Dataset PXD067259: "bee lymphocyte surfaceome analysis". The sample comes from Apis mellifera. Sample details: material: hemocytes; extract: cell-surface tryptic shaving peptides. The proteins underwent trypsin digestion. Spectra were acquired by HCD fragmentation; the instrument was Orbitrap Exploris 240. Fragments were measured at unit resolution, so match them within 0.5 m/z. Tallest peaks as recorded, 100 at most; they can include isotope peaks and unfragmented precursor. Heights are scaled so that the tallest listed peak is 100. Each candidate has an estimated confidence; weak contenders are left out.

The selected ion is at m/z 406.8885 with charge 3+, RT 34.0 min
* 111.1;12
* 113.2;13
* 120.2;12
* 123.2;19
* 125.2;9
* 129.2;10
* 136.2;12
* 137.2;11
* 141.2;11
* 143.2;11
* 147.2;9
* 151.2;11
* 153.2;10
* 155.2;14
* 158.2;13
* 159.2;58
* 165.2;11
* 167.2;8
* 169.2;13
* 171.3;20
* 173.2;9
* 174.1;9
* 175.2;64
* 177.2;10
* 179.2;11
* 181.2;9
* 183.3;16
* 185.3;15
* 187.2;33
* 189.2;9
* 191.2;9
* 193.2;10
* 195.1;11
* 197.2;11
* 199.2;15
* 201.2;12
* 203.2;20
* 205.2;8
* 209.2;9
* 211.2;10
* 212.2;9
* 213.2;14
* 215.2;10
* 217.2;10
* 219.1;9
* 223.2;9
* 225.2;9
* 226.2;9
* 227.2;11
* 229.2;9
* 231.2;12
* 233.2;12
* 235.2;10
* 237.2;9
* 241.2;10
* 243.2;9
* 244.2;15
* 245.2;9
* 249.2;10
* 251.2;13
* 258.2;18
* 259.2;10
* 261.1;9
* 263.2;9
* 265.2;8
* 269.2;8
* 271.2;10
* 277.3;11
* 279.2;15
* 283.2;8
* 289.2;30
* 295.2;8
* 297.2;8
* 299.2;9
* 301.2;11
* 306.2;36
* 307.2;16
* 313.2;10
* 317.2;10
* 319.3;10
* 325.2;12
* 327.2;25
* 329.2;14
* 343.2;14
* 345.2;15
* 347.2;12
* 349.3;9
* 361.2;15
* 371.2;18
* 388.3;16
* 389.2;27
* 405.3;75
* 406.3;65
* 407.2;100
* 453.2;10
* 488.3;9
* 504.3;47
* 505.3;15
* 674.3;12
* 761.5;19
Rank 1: DAGTISGLVVMR (99%)
Mods: none
Molecular formula: C51H91N15O17S
Calculated monoisotopic mass: 1217.6438 Da
Precursor error: -0.1 ppm
Explained intensity: 25%
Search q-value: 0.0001
From protein: Endoplasmic reticulum chaperone BIP (Hsc70-3, A0A7M6URI6)
Residues: 188-199
Taxon: Apis mellifera
Order not fixed by the main ion series: D1-A2, S6-L8
Peak annotations:
| m/z | ion |
|---|---|
| 159.2 | a2 |
| 175.2 | y1 |
| 187.2 | b2 |
| 203.2 | y3++ |
| 226.2 | b3-H2O |
| 244.2 | b3 |
| 289.2 | y2-NH3 |
| 306.2 | y2 |
| 327.2 | b4-H2O |
| 345.2 | b4 |
| 504.3 | y4 |
| 505.3 | y4 isotope |
| 761.5 | y7 |